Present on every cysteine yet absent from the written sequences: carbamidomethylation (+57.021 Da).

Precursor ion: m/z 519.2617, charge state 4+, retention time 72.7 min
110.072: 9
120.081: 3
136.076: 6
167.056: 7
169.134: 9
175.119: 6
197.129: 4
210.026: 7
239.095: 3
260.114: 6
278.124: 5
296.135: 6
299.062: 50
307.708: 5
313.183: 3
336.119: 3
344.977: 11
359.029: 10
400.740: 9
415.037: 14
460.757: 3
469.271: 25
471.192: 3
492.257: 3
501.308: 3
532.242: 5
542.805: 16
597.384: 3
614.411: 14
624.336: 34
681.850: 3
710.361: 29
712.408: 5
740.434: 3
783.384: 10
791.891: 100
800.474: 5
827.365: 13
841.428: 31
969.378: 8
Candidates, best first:
- ASHPVYGDYFHADLVARR: 99%
Elemental formula: C94H136N28O26
Theoretical neutral mass: 2073.0181 Da
Mass error: -0.2 ppm
Explained intensity: 74%
Bond coverage: 11 of 17
Protein match: DUF1365-domain-containing protein (CHLRE_06g269300v5, A0A2K3DN87)
Observed mass: 2073.018 Da
Peak identities: 110.07: Imm-H; 120.08: Imm-F; 136.08: Imm-Y; 169.13: internal PV-CO; 175.12: y1; 197.13: internal PV; 278.12: b3-H2O; 296.14: b3; 307.71: y5++; 313.18: y8+++; 336.12: internal YGD; 400.74: y7++; 460.76: y8-NH3++; 469.27: y8++; 492.26: b5; 532.24: internal PVYGD; 542.81: y9++; 597.38: y5-NH3; 614.41: y5; 624.34: y10++; 681.85: y11++; 710.36: y12++; 712.41: y6-NH3; 783.38: y13-NH3++; 791.89: y13++; 800.47: y7; 827.37: b8; 841.43: y14++

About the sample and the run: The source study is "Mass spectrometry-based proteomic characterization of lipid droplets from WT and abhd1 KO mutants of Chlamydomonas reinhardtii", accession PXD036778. Sample organism: Chlamydomonas reinhardtii. Recorded for this sample: material: isolated lipid droplets; treatment: nitrogen starvation; genotype: abhd1-2 knockout. The proteins underwent trypsin digestion. Run on Q Exactive HF.